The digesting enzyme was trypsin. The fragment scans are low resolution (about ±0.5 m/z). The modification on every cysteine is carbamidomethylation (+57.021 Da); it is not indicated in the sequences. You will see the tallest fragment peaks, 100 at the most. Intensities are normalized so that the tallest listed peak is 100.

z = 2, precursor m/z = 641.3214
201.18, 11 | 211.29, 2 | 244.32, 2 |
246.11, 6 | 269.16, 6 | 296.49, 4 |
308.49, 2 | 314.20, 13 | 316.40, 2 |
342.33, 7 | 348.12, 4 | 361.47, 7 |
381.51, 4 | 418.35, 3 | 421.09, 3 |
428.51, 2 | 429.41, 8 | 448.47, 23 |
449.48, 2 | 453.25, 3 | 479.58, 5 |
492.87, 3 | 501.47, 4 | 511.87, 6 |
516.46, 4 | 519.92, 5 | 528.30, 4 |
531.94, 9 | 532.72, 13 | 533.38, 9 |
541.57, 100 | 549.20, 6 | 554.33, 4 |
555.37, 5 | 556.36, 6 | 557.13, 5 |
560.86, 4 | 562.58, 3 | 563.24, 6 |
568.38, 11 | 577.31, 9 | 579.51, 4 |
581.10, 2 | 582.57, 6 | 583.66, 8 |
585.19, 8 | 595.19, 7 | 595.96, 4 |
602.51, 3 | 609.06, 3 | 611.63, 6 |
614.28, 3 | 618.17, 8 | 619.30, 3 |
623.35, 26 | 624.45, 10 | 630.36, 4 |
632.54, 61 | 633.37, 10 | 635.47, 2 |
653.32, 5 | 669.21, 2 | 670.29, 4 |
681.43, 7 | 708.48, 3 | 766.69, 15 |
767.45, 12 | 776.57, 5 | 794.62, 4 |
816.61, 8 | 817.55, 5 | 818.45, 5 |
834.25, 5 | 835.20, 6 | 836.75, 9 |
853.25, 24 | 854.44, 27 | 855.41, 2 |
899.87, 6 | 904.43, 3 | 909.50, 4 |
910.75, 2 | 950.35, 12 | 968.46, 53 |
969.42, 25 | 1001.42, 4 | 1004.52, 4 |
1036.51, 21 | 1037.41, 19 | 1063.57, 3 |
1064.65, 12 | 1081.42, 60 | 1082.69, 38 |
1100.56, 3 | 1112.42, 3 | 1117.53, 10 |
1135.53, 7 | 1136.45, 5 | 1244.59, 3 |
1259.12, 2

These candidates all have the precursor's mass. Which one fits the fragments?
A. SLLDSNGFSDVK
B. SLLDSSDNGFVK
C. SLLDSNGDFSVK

It is A, SLLDSNGFSDVK. Count the b and y ions that match: 17 for A, 12 for B and 14 for C.

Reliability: 99%
Matched peaks: 201.18 -> b2, 246.11 -> y2, 314.20 -> b3, 429.41 -> b4, 448.47 -> y4, 449.48 -> y4 M+1, 541.57 -> y10^2, 577.31 -> y5-H2O, 630.36 -> b6, 632.54 -> prec-H2O^2, 670.29 -> b7-NH3, 853.25 -> y8, 904.43 -> b9-NH3, 950.35 -> y9-H2O, 968.46 -> y9, 969.42 -> y9 M+1, 1036.51 -> b10, 1063.57 -> y10-H2O, 1064.65 -> y10-NH3, 1081.42 -> y10, 1117.53 -> b11-H2O, 1135.53 -> b11, 1136.45 -> b11 M+1